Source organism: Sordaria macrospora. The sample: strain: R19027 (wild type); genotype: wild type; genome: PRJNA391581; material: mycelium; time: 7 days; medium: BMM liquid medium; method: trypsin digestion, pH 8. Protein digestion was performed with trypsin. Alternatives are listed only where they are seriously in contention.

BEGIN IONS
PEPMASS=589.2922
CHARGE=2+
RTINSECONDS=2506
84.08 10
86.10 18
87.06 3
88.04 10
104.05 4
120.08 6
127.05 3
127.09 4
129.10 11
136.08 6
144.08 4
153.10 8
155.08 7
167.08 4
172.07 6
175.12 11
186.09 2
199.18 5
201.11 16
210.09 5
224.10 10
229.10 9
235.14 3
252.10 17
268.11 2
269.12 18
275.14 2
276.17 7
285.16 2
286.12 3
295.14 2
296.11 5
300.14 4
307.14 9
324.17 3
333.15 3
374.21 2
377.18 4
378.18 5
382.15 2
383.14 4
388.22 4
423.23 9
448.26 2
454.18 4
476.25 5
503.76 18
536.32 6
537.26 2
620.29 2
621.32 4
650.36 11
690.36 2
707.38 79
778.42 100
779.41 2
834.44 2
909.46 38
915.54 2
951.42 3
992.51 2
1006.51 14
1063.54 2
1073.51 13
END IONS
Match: NGPMAGNLFTR - 99%
Mods: none
Molecular formula: C50H80N16O15S
Monoisotopic mass: 1176.5710 Da
Error: -1.0 ppm
Intensity explained: 73%
Backbone bonds with an ion: 10 of 10
Source protein: xanthine dehydrogenase (SMACR_04084, A0A8S8ZLZ7)
Species: Sordaria macrospora
Stretches of unproven order: none
Assignments:
y1 +R 175.12
y2 +T 276.17
y3 +F 423.23
y4 +L 536.32
y5 +N 650.36
y6 +G 707.38
y7 +A 778.42
y8 +M 909.46
y9 +P 1006.51
y9²⁺ 503.76
y10 +G 1063.54
b2 +NG 172.07
b3 +P 269.12
b3-NH3 252.10
b4-H2O 382.15
b4-NH3 383.14
b5-NH3 454.18
a1 87.06
a2 144.08
GP-CO internal 127.09
GP internal 155.08
PM-CO internal 201.11
PM internal 229.10
GNL internal 285.16
GPM internal 286.12
PMA internal 300.14
NLFT internal 476.25
imm(L/I) 86.10
imm(M) 104.05
imm(F) 120.08